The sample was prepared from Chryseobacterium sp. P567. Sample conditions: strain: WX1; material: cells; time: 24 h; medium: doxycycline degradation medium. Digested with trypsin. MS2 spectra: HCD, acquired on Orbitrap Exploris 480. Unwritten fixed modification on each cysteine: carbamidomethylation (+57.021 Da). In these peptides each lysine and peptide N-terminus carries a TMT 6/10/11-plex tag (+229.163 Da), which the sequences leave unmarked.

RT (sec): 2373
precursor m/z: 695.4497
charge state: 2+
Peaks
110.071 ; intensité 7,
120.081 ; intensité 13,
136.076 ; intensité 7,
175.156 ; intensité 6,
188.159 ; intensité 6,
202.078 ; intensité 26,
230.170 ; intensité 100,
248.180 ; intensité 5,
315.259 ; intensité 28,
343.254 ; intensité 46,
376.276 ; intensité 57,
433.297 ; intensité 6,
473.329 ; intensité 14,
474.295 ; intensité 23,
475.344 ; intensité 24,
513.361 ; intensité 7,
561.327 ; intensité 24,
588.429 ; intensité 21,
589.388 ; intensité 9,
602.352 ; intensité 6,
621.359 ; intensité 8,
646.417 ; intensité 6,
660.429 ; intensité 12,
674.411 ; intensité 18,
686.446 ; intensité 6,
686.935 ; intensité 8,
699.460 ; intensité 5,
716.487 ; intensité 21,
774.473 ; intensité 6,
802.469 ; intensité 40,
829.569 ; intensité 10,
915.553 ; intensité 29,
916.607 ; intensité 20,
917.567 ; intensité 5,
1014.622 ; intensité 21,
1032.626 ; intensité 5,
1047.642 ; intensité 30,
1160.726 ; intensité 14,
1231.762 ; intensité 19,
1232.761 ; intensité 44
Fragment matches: 376.276 y1; 475.344 y2; 588.429 y3; 716.487 y4; 829.569 y5; 916.607 y6; 1047.642 y7; 343.254 b1; 474.295 b2; 561.327 b3; 674.411 b4; 802.469 b5; 915.553 b6; 1014.622 b7; 699.460 y4-NH3; 315.259 a1; 646.417 a4; 774.473 a5; 686.446 prec-H2O 2+; 686.935 prec-NH3 2+; 230.170 cleaved tag
Candidate: LMSLQLVK
P(correct): 0.99
Not ruled out: -
Mods: only the fixed ones
Elemental formula: C58[13C]8H118N12[15N]2O15S
Theoretical neutral mass: 1388.8831 Da
Precursor error: +1.3 ppm
Cleavages seen: 7 of 7
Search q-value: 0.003